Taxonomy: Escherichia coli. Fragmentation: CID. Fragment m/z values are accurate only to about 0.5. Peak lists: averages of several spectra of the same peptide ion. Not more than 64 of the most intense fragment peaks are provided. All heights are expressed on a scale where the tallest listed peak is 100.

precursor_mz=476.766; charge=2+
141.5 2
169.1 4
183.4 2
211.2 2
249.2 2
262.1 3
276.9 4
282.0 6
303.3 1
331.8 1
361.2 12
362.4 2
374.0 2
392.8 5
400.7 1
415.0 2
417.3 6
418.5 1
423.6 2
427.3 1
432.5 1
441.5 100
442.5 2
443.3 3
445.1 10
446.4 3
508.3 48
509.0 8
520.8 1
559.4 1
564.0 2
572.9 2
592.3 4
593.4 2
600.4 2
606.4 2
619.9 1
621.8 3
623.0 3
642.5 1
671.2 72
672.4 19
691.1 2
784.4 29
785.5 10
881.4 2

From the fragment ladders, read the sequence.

Precursor at m/z 476.766 and 2+, hence neutral mass 951.517 Da.

y ladder, starting at 19.018 for water plus a proton, read from the C-terminus:
y2 262.1: +243.1 = a gap (could be D + K/Q, or E + N, or G + W, or R + S, in either order)
y3 361.2: +99.1 = V
y4 508.3: +147.1 = F
y5 671.2: +162.9 = Y
y6 784.4: +113.2 = L/I
y7 881.4: +97.0 = P
Beyond the last y ion, up to the whole peptide (MH+): 71.1 = A

b series from the N-terminal end, starting value H+ (1.007):
b2 169.1: +168.1 = a gap (could be A + P, in either order)
b3 282.0: +112.9 = L/I
b4 445.1: +163.1 = Y
b5 592.3: +147.2 = F
How far from the last b ion to MH+ minus water? 342.2 = a gap (could be R + W, in either order)

Reading, N- to C-terminus: APLYFV<243.1> (unresolved stretches are given as masses). Any L could be I.

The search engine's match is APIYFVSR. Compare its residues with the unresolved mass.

Gap 243.1 -> SR (243.133)
The whole peptide comes to 951.518 Da, against 951.517 measured.

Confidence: 0.99
Matched peaks:
- 262.1: y2
- 361.2: y3
- 508.3: y4
- 671.2: y5
- 784.4: y6
- 392.8: y6++
- 881.4: y7
- 441.5: y7++
- 169.1: b2
- 282.0: b3
- 445.1: b4
- 592.3: b5
- 417.3: a4
- 362.4: y3 M+1
- 785.5: y6 M+1